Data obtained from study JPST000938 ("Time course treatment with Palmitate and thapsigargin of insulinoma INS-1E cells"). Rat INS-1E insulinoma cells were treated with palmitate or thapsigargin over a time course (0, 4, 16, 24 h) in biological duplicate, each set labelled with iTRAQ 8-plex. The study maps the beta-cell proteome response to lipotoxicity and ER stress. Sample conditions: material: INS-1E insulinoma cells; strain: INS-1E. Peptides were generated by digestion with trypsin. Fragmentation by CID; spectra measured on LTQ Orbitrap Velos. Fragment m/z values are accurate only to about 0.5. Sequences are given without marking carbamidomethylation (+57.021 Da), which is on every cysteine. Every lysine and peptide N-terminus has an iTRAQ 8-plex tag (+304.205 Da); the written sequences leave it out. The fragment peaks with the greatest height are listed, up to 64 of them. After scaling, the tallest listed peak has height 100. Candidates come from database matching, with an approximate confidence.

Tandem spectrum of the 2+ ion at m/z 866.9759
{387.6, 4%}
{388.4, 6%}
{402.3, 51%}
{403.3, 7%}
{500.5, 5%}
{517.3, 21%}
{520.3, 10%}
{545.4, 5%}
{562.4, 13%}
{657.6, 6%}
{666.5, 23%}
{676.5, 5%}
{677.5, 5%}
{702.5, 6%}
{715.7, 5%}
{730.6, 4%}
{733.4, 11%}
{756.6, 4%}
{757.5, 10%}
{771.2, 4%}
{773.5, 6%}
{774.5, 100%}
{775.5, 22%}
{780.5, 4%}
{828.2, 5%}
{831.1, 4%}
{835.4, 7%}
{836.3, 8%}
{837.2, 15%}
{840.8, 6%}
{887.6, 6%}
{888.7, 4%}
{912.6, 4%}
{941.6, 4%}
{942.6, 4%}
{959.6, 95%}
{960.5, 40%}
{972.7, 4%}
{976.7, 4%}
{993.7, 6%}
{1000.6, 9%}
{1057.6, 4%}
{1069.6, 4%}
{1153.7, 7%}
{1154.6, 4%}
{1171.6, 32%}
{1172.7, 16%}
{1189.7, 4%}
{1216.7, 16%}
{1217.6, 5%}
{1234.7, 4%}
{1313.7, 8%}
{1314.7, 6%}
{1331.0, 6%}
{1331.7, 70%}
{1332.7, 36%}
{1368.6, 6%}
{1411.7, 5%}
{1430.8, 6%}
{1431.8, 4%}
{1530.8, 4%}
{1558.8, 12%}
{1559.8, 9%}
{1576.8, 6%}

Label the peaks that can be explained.
| m/z | ion |
|---|---|
| 402.3 | y_3+ |
| 403.3 | y_3+ isotope |
| 517.3 | y_4+ |
| 545.4 | b_2-NH3+ |
| 562.4 | b_2+ |
| 666.5 | b_9++ |
| 733.4 | y_6+ |
| 756.6 | b_4-H2O+ |
| 757.5 | b_4-NH3+ |
| 774.5 | b_4+ |
| 775.5 | b_4+ isotope |
| 887.6 | b_5+ |
| 888.7 | b_5+ isotope |
| 941.6 | y_8-H2O+ |
| 959.6 | y_8+ |
| 960.5 | y_8+ isotope |
| 972.7 | a_6+ |
| 1000.6 | b_6+ |
| 1057.6 | y_9-NH3+ |
| 1069.6 | b_7-H2O+ |
| 1153.7 | y_10-H2O+ |
| 1171.6 | y_10+ |
| 1172.7 | y_10+ isotope |
| 1216.7 | b_8+ |
| 1217.6 | b_8+ isotope |
| 1313.7 | b_9-H2O+ |
| 1331.7 | b_9+ |
| 1332.7 | b_9+ isotope |
| 1430.8 | b_10+ |
| 1431.8 | b_10+ isotope |
| 1558.8 | b_11+ |
| 1559.8 | b_11+ isotope |

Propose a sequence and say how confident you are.
TRPDLISEDVQR (almost certain, 99%)

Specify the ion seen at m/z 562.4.
You are looking at b_2+ at m/z 562.4, which corresponds to the first 2 residues (TR), charge 1+.

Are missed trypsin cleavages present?
Zero.